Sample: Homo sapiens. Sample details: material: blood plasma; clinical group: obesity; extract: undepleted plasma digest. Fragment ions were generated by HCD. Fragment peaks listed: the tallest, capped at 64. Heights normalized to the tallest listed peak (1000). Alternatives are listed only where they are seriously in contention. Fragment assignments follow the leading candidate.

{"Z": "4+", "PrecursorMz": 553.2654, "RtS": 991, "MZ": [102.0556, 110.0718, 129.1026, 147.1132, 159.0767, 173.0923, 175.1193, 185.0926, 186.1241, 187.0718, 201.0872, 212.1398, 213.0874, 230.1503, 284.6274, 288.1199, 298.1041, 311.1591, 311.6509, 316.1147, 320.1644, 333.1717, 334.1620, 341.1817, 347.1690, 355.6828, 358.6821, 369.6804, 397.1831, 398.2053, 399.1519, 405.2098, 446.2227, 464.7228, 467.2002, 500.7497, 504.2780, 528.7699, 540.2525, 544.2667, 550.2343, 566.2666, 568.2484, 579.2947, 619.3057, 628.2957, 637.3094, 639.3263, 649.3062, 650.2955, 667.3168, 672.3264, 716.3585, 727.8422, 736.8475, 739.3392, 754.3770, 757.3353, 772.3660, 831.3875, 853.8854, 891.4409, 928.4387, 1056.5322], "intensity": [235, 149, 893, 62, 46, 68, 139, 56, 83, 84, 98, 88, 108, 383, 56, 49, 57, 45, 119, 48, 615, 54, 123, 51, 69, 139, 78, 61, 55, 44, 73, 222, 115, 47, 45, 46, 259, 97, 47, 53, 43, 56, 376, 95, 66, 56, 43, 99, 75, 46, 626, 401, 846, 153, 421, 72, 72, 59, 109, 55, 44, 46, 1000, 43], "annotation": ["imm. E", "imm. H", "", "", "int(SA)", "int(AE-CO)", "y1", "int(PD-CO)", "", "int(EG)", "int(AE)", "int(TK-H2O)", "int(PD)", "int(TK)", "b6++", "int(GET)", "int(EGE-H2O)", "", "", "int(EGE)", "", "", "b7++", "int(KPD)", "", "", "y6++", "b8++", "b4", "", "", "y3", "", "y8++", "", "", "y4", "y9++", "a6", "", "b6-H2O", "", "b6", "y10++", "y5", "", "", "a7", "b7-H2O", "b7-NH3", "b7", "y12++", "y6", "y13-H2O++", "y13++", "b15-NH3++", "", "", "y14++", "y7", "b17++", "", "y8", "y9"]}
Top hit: TSAHGNVAEGETKPDPDVTER
Reliability: confident
PTMs: none; Precursor mass error: +3.5 ppm; Intensity explained: 72%; Cleavages seen: 14 of 20; Precursor neutral mass: 2209.032 Da; Order taken from the database: T1-H4, G5-N6, G10-E11, T19-E20